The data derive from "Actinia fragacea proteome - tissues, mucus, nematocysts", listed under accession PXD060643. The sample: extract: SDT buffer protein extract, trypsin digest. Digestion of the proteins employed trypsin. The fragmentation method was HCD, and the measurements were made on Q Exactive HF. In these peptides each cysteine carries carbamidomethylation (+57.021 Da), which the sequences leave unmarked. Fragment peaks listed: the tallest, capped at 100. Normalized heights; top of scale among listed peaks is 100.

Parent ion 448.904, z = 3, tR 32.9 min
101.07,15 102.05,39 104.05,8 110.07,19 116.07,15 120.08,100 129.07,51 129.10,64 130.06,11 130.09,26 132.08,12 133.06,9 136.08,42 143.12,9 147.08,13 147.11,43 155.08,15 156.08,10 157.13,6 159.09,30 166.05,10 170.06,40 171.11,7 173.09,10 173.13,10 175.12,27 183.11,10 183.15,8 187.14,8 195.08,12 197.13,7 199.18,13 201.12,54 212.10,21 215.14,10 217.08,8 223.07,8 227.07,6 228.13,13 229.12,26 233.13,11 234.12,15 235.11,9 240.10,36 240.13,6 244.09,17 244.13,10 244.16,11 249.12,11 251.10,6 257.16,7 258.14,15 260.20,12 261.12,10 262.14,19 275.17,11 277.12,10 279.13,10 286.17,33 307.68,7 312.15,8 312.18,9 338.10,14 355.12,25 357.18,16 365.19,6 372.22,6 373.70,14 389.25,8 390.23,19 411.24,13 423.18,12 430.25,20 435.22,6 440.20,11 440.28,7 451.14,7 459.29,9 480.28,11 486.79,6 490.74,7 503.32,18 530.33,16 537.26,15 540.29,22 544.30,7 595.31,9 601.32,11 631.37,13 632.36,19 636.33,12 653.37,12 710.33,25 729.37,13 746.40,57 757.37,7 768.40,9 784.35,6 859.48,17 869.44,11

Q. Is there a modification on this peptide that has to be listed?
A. No, none.

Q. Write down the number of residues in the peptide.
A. 11 amino acid residues.

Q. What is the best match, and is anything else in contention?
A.
- EQDLINEIKDK | 99%

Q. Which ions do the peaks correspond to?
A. [(101.07, "Q immonium"), (102.05, "a1"), (129.10, "y1-H2O"), (130.09, "y1-NH3"), (147.11, "y1"), (240.10, "b2-H2O"), (244.13, "y2-H2O"), (262.14, "y2"), (307.68, "y5-H2O++"), (355.12, "b3-H2O"), (357.18, "internal QDL"), (365.19, "y6-NH3++"), (372.22, "y3-H2O"), (373.70, "y6++"), (390.23, "y3"), (430.25, "y7++"), (486.79, "y8++"), (503.32, "y4"), (544.30, "y9++"), (632.36, "y5"), (729.37, "y6-NH3"), (746.40, "y6"), (859.48, "y7")]

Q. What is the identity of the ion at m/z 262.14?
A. The peak at m/z 262.14 is the ion y2, which here means the last 2 residues (DK), charge 1+.

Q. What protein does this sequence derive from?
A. Eukaryotic translation initiation factor 5A (LOC116291404, A0A6P8HHL6, Actinia tenebrosa), residues 115 to 125.

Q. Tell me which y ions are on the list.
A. y1, y2, y3, y4, y5, y6, y7, y8 and y9.